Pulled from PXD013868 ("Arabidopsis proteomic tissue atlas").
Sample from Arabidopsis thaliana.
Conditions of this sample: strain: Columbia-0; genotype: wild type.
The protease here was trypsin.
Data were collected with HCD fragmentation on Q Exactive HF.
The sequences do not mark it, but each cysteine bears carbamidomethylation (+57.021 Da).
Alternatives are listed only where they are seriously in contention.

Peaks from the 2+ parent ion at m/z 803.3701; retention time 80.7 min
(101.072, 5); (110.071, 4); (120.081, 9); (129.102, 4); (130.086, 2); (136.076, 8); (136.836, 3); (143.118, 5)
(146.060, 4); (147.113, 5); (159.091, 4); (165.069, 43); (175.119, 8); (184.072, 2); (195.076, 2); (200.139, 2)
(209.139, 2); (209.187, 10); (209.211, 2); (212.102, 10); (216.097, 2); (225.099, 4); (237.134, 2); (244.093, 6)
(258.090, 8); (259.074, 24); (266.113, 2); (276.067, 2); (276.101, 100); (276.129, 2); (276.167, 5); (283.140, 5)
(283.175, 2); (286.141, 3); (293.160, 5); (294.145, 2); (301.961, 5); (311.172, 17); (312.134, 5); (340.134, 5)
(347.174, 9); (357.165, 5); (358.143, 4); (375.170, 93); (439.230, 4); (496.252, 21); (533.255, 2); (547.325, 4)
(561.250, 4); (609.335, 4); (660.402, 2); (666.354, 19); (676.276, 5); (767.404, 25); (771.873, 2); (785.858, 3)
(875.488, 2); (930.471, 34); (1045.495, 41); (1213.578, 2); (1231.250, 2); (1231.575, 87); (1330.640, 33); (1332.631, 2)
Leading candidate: M(ox)QVWDYTGLGYTR (confidence 0.99)
Modified residues: oxidation on M1; Molecular formula: C72H104N18O22S; Precursor error: -2.3 ppm; Explained intensity: 77%; Protein: Ubiquinone biosynthesis monooxygenase COQ6, mitochondrial (COQ6, A0A5S9XFA2); Location: 139-151; Neutral mass: 1604.726 Da
Peak assignments:
(101.072, 5) imm Q; (110.071, 4) ?; (120.081, 9) ?; (129.102, 4) ?; (130.086, 2) ?; (136.076, 8) imm Y; (136.836, 3) ?; (143.118, 5) ?
(146.060, 4) ?; (147.113, 5) ?; (159.091, 4) imm W; (165.069, 43) ?; (175.119, 8) y1+; (184.072, 2) ?; (195.076, 2) ?; (200.139, 2) ?
(209.139, 2) ?; (209.187, 10) ?; (209.211, 2) ?; (212.102, 10) b2-CH4SO+; (216.097, 2) ?; (225.099, 4) ?; (237.134, 2) ?; (244.093, 6) ?
(258.090, 8) b2-H2O+; (259.074, 24) b2-NH3+; (266.113, 2) ?; (276.067, 2) ?; (276.101, 100) b2+; (276.129, 2) ?; (276.167, 5) y2+; (283.140, 5) ?
(283.175, 2) ?; (286.141, 3) ?; (293.160, 5) ?; (294.145, 2) ?; (301.961, 5) ?; (311.172, 17) b3-CH4SO+; (312.134, 5) ?; (340.134, 5) ?
(347.174, 9) a3+; (357.165, 5) ?; (358.143, 4) b3-NH3+; (375.170, 93) b3+; (439.230, 4) y3+; (496.252, 21) y4+; (533.255, 2) a4+; (547.325, 4) ?
(561.250, 4) b4+; (609.335, 4) y5+; (660.402, 2) ?; (666.354, 19) y6+; (676.276, 5) b5+; (767.404, 25) y7+; (771.873, 2) ?; (785.858, 3) ?
(875.488, 2) ?; (930.471, 34) y8+; (1045.495, 41) y9+; (1213.578, 2) ?; (1231.250, 2) ?; (1231.575, 87) y10+; (1330.640, 33) y11+; (1332.631, 2) ?